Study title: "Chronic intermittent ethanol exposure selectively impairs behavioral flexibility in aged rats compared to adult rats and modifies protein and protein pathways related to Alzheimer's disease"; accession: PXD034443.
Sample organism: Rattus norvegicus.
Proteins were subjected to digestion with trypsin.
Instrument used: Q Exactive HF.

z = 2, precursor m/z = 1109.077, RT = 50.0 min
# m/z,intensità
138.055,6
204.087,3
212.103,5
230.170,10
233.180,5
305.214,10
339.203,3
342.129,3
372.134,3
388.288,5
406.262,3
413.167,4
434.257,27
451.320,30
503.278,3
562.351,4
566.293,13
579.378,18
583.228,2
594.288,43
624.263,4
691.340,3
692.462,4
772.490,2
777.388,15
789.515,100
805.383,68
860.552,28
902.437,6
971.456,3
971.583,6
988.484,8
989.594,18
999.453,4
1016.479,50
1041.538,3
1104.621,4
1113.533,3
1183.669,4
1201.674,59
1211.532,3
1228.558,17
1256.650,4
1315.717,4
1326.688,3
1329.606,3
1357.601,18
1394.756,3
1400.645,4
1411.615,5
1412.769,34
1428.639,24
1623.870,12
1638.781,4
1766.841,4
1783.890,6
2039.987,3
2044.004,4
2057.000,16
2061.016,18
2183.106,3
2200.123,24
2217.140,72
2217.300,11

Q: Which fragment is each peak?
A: 451.32: y1 +K[+304.2071], 579.38: y2 +Q, 692.46: y3 +L, 789.52: y4 +P, 860.55: y5 +A, 989.59: y6 +E, 1104.62: y7 +D, 1201.67: y8 +P, 1315.72: y9 +N, 1412.77: y10 +P, 1623.87: y12 +PN, 1783.89: y13 +C[+57.0215], 434.26: b1 +[+304.2071]-E, 594.29: b2 +C[+57.0215], 691.34: b3 +P, 805.38: b4 +N, 902.44: b5 +P, 1016.48: b6 +N, 1113.53: b7 +P, 1228.56: b8 +D, 1357.60: b9 +E, 1428.64: b10 +A, 1638.78: b12 +PL, 1766.84: b13 +Q, 562.35: y2-NH3, 772.49: y4-NH3, 971.58: y6-H2O, 1183.67: y8-H2O, 1394.76: y10-H2O, 999.45: b6-NH3, 1211.53: b8-NH3, 1411.62: b10-NH3, 406.26: a1, 566.29: a2, 777.39: a4, 988.48: a6, 1329.61: a9, 1400.65: a10, 2217.14: precursor, 212.10: int(PN), 339.20: int(PLQ), 342.13: int(PDE), 372.13: int(C[+57.0215]PN), 413.17: int(PDEA), 624.26: int(PNPDEA), 305.21: whole tag

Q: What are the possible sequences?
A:
1. [+304.2071]-EC[+57.0215]PNPNPDEAPLQK[+304.2071], 99%

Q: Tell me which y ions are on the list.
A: y1, y2, y3, y4, y5, y6, y7, y8, y9, y10, y12 and y13.

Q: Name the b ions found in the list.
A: b1, b2, b3, b4, b5, b6, b7, b8, b9, b10, b12 and b13.

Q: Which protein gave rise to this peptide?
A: Semaphorin-7A (Sema7a, A6J4Y5), residues 540 to 553.

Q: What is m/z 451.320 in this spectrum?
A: m/z 451.320: y1, the last residue (K), charge 1+.